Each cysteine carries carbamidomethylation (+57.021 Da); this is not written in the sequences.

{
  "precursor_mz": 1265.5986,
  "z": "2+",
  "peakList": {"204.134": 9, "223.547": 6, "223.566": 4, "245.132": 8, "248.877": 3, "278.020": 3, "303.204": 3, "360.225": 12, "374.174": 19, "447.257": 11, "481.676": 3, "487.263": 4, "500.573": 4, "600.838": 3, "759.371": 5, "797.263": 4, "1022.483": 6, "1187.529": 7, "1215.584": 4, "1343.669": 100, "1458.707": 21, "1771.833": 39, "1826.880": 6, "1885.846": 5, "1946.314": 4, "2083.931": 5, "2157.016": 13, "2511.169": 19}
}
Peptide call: LMELGTNPTDDPARWEQESGVGK
Probability: 0.99
Formula: C107H168N30O39S; Matched intensity: 81%; Cleavages seen: 11 of 22; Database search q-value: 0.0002; Protein: Putative ferritin, Dps family protein (dps5, A0A060HW00); Residues: 70-92; Taxon: Nitrososphaera viennensis
Annotation: 204.13 -> y(2)+, 303.20 -> y(3)+, 360.23 -> y(4)+, 447.26 -> y(5)+, 1343.67 -> y(12)+, 1458.71 -> y(13)+, 1771.83 -> y(16)+, 1885.85 -> y(17)+, 1022.48 -> y(19)++, 2157.02 -> y(20)+, 245.13 -> b(2)+, 374.17 -> b(3)+, 487.26 -> b(4)+, 759.37 -> b(7)+, 1187.53 -> b(11)+, 2083.93 -> b(18)+

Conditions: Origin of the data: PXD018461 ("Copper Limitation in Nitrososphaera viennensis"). The sample is from Nitrososphaera viennensis EN76. Recorded for this sample: strain: EN76; material: cells; treatment: copper limitation (TETA chelator); time: 13 days; extract: TRIzol protein extract. Peptides were produced with trypsin as the protease. Spectra were acquired on Q Exactive Plus. The peak lists were processed by MaxQuant, which moves fragments of known charge to their 1+ m/z.